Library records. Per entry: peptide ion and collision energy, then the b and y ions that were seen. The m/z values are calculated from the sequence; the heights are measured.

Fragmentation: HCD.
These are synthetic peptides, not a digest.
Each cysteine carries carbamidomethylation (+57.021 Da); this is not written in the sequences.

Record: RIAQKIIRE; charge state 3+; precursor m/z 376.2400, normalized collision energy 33
270.192 33 b2
304.162 14 y2
329.716 3 y5^2+
341.230 62 b3
355.737 5 b6^2+
417.246 100 y3
469.288 39 b4
530.330 100 y4
597.383 29 b5
658.425 24 y5

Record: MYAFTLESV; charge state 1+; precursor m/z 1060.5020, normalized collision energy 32
118.086 4 y1
205.118 8 y2
295.111 61 b2
334.161 8 y3
366.148 100 b3
513.217 11 b4
614.264 10 b5
727.348 7 b6

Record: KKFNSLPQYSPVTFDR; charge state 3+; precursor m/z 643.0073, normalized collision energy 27
129.102 6 b2^2+
175.119 9 y1
257.197 2 b2
359.716 3 b6^2+
367.695 39 y6^2+
404.266 1 b3
408.242 3 b7^2+
411.211 13 y7^2+
437.214 5 y3
472.272 17 b8^2+
538.262 21 y4
553.803 14 b9^2+
597.319 25 b10^2+
605.299 38 y10^2+
637.330 24 y5
645.846 1 b11^2+
695.380 2 b12^2+
718.425 32 b6
734.383 100 y6
821.415 38 y7
899.960 2 y15^2+
943.536 11 b8
984.479 25 y8
1106.599 5 b9
1112.537 4 y9
1193.631 6 b10
1209.590 4 y10

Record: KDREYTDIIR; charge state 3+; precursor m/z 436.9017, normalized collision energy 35
175.119 41 y1
201.147 2 y3^2+
265.140 2 b4^2+
288.203 32 y2
346.672 2 b5^2+
401.287 58 y3
454.709 6 b7^2+
511.251 4 b8^2+
516.314 53 y4
529.273 3 b4
533.288 31 y8^2+
590.801 100 y9^2+
617.362 26 y5
692.336 2 b5
780.425 5 y6
908.411 3 b7
909.468 7 y7

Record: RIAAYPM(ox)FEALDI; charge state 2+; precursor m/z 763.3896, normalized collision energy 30
132.102 6 y1
247.129 31 y2
270.192 2 b2
336.695 10 b6^2+
341.230 7 b3
360.213 5 y3
410.213 29 b7^2+
412.267 18 b4
431.250 1 y4
483.747 17 b8^2+
548.268 32 b9^2+
560.293 1 y5
575.330 100 b5
583.787 20 b10^2+
640.329 3 b11^2+
672.383 3 b6
707.361 2 y6
819.418 51 b7
951.449 7 y8
966.487 12 b8
1095.529 20 b9
1166.566 42 b10
1279.650 13 b11
1394.677 7 b12

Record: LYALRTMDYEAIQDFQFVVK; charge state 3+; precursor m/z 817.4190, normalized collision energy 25
147.113 21 y1
246.181 18 y2
277.155 12 b2
345.250 12 y3
348.192 5 b3
492.318 13 y4
505.769 8 y8^2+
562.311 10 y9^2+
564.281 9 b9^2+
597.830 7 y10^2+
620.377 5 y5
628.803 34 b10^2+
664.321 43 b11^2+
720.863 7 b12^2+
767.445 24 y6
842.406 5 b14^2+
849.465 6 b7
882.472 65 y7
964.492 14 b8
1010.531 100 y8
1087.551 27 y18^2+
1123.615 26 y9
1127.555 12 b9
1194.652 17 y10
1256.598 22 b10
1327.635 77 b11
1440.719 20 b12

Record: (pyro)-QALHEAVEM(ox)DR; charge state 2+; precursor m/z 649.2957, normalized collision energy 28
175.119 28 y1
290.146 5 y2
433.219 86 b4
437.181 12 y3
501.719 100 y8^2+
558.261 17 y9^2+
562.262 70 b5
566.224 33 y4
633.299 43 b6
665.292 31 y5
732.367 24 b7
736.329 65 y6
861.410 8 b8
865.372 54 y7
1002.431 5 y8
1008.445 2 b9
1123.472 7 b10

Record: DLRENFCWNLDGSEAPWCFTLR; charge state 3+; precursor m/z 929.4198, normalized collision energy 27
175.119 4 y1
288.203 4 y2
385.219 2 b3
389.251 3 y3
490.245 32 y7^2+
525.763 7 y8^2+
536.319 7 y4
618.267 4 b9^2+
628.305 5 b5
674.809 12 b10^2+
696.350 16 y5
775.373 18 b6
776.367 5 y13^2+
868.870 2 b14^2+
882.429 8 y6
904.389 3 b15^2+
935.404 23 b7
979.482 100 y7
1050.519 29 y8
1121.483 11 b8
1179.562 14 y9
1235.526 16 b9
1266.594 7 y10
1323.615 16 y11
1348.610 10 b10
1438.642 15 y12
1463.637 10 b11
1520.659 5 b12
1551.726 4 y13
1736.733 3 b14
1807.770 6 b15